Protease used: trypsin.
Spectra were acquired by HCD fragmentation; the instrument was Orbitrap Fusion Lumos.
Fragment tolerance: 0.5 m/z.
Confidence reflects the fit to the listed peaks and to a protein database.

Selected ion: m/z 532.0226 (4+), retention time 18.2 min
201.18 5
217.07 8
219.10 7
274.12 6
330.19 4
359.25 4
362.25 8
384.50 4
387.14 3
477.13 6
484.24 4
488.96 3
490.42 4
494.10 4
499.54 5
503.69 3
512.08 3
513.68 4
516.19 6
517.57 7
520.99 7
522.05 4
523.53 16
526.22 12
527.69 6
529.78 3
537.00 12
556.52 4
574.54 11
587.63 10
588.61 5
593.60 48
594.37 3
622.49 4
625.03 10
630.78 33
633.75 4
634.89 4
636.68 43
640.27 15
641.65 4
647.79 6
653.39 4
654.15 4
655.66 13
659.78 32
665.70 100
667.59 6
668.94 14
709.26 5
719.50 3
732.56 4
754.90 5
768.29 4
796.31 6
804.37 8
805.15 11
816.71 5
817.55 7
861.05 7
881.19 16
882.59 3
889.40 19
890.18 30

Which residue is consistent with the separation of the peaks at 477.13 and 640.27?
It works out to 163.14, which fits tyrosine (Y) (residue mass 163.06).

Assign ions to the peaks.
362.25: y(3) | 477.13: y(4) | 640.27: y(5) | 768.29: y(6) | 754.90: y(13)(2+) | 804.37: y(14)(2+) | 537.00: y(14)(3+) | 861.05: y(15)(2+) | 574.54: y(15)(3+) | 889.40: y(16)(2+) | 593.60: y(16)(3+) | 636.68: y(17)(3+) | 665.70: y(18)(3+) | 219.10: b(2)

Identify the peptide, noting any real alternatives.
MSEGIVRLQAGTNKYDSQK
Estimated confidence: very strong

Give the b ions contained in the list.
b2.